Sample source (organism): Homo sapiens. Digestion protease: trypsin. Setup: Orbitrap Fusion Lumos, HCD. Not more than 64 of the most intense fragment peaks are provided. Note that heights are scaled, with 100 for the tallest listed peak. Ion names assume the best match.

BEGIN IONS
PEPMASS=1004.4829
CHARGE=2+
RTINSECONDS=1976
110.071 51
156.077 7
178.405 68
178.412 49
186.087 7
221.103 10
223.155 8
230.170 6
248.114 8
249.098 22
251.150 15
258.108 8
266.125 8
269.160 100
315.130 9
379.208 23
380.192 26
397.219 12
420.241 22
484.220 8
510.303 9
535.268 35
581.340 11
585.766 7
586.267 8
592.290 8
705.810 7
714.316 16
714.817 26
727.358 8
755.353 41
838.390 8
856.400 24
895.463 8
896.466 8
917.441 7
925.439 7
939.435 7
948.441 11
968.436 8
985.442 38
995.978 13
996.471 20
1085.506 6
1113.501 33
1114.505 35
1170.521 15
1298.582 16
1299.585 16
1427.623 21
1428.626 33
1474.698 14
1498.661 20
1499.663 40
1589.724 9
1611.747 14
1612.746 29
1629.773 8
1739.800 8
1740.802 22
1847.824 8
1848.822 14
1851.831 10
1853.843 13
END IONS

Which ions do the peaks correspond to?
269.160 y2+ | 110.071 H immonium | 755.353 b4+ | 985.442 b6+ | 535.268 b2+ | 1114.505 b7+ M+1 | 1428.626 b10+ M+1 | 1113.501 b7+ | 380.192 y3-NH3+ | 856.400 b5+ | 379.208 y3-H2O+ | 420.241 b1+ | 1427.623 b10+ | 1498.661 b11+ | 996.471 precursor-NH3++ M+1 | 1299.585 b9+ M+1 | 1298.582 b9+ | 251.150 y2-H2O+ | 1170.521 b8+ | 1611.747 b12+ | 995.978 precursor-NH3++ | 397.219 y3+ | 581.340 y5+ | 315.130 internal-EQG | 510.303 y4+ | 896.466 y8+ M+1 | 838.390 b5-H2O+ | 727.358 a4+ | 1739.800 b13+ | 258.108 internal-EQ | 266.125 internal-QH | 592.290 b3+ | 895.463 y8+ | 186.087 internal-QG | 1085.506 a7+

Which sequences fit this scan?
(+304.21)-DDGYTEQGQEALQHL, 0.99

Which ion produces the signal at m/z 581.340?
At m/z 581.340 the ion is y5+, which denotes the last 5 residues (ALQHL), charge 1+.

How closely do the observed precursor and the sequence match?
That is an error of +0.3 ppm, since the calculated m/z is 1004.4826.